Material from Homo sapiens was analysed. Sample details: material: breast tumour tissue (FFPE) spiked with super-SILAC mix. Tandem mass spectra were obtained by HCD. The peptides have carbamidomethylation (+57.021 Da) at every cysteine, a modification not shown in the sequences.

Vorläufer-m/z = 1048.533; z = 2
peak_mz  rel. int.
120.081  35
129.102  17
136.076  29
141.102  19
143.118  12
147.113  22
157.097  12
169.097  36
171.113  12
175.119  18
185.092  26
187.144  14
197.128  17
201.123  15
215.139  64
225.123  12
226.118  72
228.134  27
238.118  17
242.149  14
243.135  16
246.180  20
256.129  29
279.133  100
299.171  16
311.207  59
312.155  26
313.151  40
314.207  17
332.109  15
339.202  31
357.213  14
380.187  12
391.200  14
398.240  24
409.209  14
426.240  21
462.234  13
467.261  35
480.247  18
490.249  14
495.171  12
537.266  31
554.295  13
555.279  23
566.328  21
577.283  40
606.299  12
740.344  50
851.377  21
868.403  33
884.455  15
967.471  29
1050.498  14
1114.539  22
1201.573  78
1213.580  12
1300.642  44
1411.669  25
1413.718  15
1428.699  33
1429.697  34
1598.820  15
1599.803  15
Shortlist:
1. EISPAGIQVSFVQYSDEVK, probability 99%
Molecular formula: C94H146N22O32
Theoretical neutral mass: 2095.0474 Da
Explained intensity: 78%
Bond coverage: 13 of 18
Organism: Homo sapiens
Observed mass: 2095.051 Da
Order not fixed by the main ion series: E1-I2, S3-G6, D16-E17
Interpreted peaks:
120.081: immonium F
129.102: y(1)-H2O+
136.076: immonium Y
141.102: int PA-CO
143.118: int GI-CO
147.113: y(1)+
157.097: int SP-CO
169.097: int PA
171.113: int GI
185.092: int SP
201.123: int IS
215.139: a(2)+
225.123: b(2)-H2O+
226.118: int PAG
228.134: int QV
238.118: int SPA-H2O
242.149: int IQ
243.135: b(2)+
246.180: y(2)+
256.129: int SPA
299.171: int GIQ
312.155: b(3)-H2O+
313.151: int SPAG
332.109: int SDE
339.202: int PAGI
357.213: y(3)-H2O+
391.200: int VQY
398.240: int GIQV
409.209: b(4)-H2O+
462.234: int QVSF
467.261: int PAGIQ
480.247: b(5)-H2O+
490.249: y(4)+
495.171: int YSDE
537.266: b(6)-H2O+
555.279: b(6)+
566.328: int PAGIQV
577.283: y(5)+
740.344: y(6)+
851.377: y(7)-NH3+
868.403: y(7)+
967.471: y(8)+
1114.539: y(9)+
1201.573: y(10)+
1300.642: y(11)+
1411.669: y(12)-NH3+
1428.699: y(12)+
1429.697: y(12)+ isotope